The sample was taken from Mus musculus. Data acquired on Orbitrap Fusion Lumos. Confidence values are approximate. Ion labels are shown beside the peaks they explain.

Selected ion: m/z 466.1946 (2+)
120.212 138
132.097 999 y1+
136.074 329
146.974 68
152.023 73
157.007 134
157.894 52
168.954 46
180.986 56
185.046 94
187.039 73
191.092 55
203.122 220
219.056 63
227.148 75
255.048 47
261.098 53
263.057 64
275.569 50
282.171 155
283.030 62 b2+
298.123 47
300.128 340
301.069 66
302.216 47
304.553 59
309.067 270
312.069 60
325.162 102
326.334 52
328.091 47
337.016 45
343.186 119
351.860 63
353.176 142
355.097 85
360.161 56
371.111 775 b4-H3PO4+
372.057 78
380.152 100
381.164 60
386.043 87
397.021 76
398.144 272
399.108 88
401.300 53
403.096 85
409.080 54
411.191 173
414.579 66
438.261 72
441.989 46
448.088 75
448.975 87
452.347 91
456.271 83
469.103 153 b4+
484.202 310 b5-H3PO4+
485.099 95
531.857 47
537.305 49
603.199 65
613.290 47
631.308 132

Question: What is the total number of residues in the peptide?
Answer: 8 residues.

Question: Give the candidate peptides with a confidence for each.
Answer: S[+79.9663]DDALFAL [0.99]

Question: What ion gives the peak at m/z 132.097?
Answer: The signal at m/z 132.097 is annotated y1+: the last residue (L), charge 1+.

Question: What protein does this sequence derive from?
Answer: TOM1-like protein 2 (Tom1l2, Q5SRX1), residues 500 to 507.